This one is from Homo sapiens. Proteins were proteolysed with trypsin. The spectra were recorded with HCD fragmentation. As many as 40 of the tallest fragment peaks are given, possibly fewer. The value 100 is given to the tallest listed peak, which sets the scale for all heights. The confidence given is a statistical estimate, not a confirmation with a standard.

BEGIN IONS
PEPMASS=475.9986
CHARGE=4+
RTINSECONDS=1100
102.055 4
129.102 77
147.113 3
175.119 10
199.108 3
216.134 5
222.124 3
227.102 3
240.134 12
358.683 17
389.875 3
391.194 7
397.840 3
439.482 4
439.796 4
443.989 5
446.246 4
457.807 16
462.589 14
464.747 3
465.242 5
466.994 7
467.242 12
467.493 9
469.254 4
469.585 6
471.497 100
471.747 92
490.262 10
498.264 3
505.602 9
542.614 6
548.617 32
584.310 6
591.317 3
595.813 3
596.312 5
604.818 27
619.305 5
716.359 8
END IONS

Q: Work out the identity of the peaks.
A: a1 102.055 | y1 175.119 | PE-CO internal 199.108 | PE internal 227.102 | b2-H2O 240.134 | y6(2+) 358.683 | y3 391.194 | y12(3+) 462.589 | b8(2+) 464.747 | parent-H2O(4+) 471.497 | parent-NH3(4+) 471.747 | y4 490.262 | y13(3+) 505.602 | y14(3+) 548.617 | b10-H2O(2+) 584.310 | y15(3+) 591.317 | y5 619.305 | y6 716.359

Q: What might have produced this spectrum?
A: EKEEARGKEKPEVTDR
Match probability: 99%

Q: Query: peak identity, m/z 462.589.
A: m/z 462.589 is labelled y12(3+), which refers to the last 12 residues (ARGKEKPEVTDR), charge 3+.

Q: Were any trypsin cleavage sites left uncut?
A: 3, namely after K2, R6 and K8.

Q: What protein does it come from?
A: SR-related and CTD-associated factor 4 (SCAF4, O95104), residues 1071 to 1086.